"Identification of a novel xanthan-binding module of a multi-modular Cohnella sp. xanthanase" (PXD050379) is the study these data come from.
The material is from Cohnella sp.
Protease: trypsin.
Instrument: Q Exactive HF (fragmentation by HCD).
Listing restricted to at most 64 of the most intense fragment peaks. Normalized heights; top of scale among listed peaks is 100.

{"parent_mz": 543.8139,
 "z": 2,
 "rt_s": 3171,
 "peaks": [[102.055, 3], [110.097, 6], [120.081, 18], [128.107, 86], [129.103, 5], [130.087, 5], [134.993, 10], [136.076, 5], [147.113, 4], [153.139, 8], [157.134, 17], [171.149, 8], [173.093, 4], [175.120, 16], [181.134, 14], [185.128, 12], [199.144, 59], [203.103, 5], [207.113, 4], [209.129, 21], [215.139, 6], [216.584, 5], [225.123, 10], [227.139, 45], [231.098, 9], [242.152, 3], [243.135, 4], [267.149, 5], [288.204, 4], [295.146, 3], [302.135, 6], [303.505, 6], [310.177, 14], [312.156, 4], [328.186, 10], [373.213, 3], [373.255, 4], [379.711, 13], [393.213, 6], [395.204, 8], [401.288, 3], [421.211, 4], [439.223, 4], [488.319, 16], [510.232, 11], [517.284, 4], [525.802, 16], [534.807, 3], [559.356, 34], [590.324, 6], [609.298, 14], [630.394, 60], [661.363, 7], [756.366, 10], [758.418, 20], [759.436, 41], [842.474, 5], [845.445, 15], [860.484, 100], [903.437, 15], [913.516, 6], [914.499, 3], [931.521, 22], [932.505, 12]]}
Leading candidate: [Acetyl]-LATEAASLIR (prob. 0.75)
Precursor neutral mass: 1085.613 Da
Assignments: imm E at 102.06 | a1 at 128.11 | internal AT at 173.09 | y1 at 175.12 | a2 at 199.14 | internal TE-CO at 203.10 | b2-H2O at 209.13 | b2 at 227.14 | internal TE at 231.10 | y2 at 288.20 | internal ATE at 302.14 | b3-H2O at 310.18 | b3 at 328.19 | y3 at 401.29 | b4-H2O at 439.22 | y4 at 488.32 | parent-H2O++ at 534.81 | y5 at 559.36 | y6 at 630.39 | y7 at 759.44 | y8-H2O at 842.47 | y8 at 860.48 | y9-H2O at 913.52 | y9-NH3 at 914.50 | y9 at 931.52